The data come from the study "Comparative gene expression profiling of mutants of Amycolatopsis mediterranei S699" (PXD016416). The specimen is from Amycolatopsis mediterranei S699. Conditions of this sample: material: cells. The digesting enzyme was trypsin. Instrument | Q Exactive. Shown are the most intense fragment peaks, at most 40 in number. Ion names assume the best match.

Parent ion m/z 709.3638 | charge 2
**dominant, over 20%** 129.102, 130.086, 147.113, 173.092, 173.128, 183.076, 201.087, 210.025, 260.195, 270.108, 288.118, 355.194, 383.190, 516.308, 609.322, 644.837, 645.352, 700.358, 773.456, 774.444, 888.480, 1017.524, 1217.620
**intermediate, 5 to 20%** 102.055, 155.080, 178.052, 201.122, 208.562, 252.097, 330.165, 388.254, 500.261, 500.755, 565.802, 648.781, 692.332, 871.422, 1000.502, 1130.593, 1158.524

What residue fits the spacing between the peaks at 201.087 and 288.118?
Observed difference: 87.031. Matching residue: serine (S). Residue mass: 87.032.

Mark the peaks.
{"700.36": "parent-H2O 2+", "1017.52": "y8", "609.32": "y10 2+", "888.48": "y7", "147.11": "y1", "129.10": "y1-H2O", "270.11": "b3-H2O", "645.35": "y5", "173.09": "a2", "288.12": "b3", "773.46": "y6", "260.20": "y2", "201.09": "b2", "173.13": "internal-SL-CO", "130.09": "y1-NH3", "644.84": "y11 2+", "1217.62": "y10", "183.08": "b2-H2O", "383.19": "b4-H2O", "516.31": "y4", "565.80": "y9 2+", "201.12": "internal-SL", "500.76": "y8-NH3 2+", "102.06": "a1", "330.17": "internal-SLE", "1000.50": "y8-NH3", "1130.59": "y9", "500.26": "y8-H2O 2+", "388.25": "y3", "1158.52": "b10"}

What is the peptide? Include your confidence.
EASLEDKEQQLK (high)